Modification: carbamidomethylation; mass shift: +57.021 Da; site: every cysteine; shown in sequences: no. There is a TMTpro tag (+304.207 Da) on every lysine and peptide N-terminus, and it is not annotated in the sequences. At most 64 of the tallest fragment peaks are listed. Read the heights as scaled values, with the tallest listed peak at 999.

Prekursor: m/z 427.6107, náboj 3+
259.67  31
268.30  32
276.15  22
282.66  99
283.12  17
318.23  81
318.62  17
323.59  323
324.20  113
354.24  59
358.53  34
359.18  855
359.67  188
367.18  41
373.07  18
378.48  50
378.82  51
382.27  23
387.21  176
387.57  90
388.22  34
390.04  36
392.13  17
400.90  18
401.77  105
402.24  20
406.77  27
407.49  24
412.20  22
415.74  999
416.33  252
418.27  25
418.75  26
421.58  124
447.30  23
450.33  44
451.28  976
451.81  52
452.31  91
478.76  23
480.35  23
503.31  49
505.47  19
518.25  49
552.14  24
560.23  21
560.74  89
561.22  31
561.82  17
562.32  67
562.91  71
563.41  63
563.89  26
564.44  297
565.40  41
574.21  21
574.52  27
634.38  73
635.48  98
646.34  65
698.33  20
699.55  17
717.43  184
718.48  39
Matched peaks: 282.66 (y2^2); 318.23 (y3^2); 323.59 (b4^2); 359.18 (b5^2); 382.27 (y4^2); 415.74 (b6^2); 421.58 (prec-18^3); 447.30 (b2); 451.28 (y1); 518.25 (b3); 564.44 (y2); 565.40 (y2 M+1); 635.48 (y3); 646.34 (b4); 717.43 (b5); 718.48 (b5 M+1)
Call: AAAQALK
Match probability: 99%
Runners-up: none in contention
PTMs: only the fixed ones | Molecular formula: C45[13C]14H103N11[15N]4O15 | Calculated mass: 1279.8109 Da | Explained intensity: 64% | Cleavages seen: 5 of 6

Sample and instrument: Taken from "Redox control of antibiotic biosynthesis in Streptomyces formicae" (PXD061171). The specimen is from Streptomyces formicae. The protease used was trypsin. Measured on Orbitrap Eclipse (CID). Fragments were measured at unit resolution, so match them within 0.5 m/z.